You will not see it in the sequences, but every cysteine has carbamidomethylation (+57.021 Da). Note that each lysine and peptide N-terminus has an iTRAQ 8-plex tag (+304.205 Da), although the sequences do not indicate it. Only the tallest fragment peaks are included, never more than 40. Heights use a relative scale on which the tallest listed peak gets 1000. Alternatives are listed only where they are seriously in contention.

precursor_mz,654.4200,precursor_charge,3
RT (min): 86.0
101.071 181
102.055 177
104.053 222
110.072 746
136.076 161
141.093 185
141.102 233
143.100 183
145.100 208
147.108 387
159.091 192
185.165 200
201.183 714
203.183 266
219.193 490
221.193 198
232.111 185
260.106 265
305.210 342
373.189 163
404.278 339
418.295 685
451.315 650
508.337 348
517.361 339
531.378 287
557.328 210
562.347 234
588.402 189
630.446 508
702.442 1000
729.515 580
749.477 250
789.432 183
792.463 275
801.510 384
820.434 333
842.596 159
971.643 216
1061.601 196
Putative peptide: VLLVLELQGLQK
Estimated confidence: very strong
Mods: only the fixed ones
Calculated mass: 1960.2546 Da
Bond coverage: 8 of 11
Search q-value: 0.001
From protein: Neutral alpha-glucosidase AB (GANAB, Q14697)
Protein positions: 85-96
Organism: Homo sapiens
Measured neutral mass: 1960.238 Da
Residues the ladder does not order: L7-Q8, G9-Q11
Assigned peaks: 451.315 (y1), 749.477 (y4), 404.278 (b1), 517.361 (b2), 630.446 (b3), 729.515 (b4), 842.596 (b5), 971.643 (b6), 562.347 (y2-NH3), 101.071 (Imm-Q), 102.055 (Imm-E), 305.210 (tag ion)

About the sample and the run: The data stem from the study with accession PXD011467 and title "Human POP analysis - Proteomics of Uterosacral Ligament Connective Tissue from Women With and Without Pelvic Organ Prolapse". The sample under study is from Homo sapiens. The sample: material: uterosacral ligament connective tissue. enzyme=trypsin. Instrument: Q Exactive.